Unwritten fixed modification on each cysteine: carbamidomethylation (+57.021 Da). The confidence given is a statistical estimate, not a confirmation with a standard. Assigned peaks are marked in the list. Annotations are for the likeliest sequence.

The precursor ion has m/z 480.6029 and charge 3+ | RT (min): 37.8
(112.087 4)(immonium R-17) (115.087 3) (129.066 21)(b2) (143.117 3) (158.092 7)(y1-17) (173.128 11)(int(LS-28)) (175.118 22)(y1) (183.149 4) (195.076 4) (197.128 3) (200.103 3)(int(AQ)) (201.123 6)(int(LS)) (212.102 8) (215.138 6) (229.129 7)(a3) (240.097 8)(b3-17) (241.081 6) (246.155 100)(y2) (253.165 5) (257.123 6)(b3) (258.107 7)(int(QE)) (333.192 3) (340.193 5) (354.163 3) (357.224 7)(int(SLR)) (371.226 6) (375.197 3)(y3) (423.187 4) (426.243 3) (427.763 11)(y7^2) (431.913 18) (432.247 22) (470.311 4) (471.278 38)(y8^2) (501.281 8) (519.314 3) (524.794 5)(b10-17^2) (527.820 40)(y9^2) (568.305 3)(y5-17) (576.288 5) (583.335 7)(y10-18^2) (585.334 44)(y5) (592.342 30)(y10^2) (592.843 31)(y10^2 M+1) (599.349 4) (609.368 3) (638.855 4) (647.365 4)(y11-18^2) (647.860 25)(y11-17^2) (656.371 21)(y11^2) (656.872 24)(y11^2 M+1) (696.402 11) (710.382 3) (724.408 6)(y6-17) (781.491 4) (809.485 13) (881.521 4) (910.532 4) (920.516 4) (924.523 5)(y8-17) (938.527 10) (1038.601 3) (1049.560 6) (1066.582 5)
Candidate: GAQELSLRPLEAR
Chance of being right: 99%
PTMs: none
Elemental formula: C61H106N20O20
Mass error: -1.6 ppm
Share of listed intensity explained: 71%
Bonds covered: 9 of 12
Observed mass: 1438.787 Da
Order not fixed by the main ion series: G1-A2, L7-R8, P9-L10

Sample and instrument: Organism of origin: Homo sapiens. The experiment used HCD for fragmentation.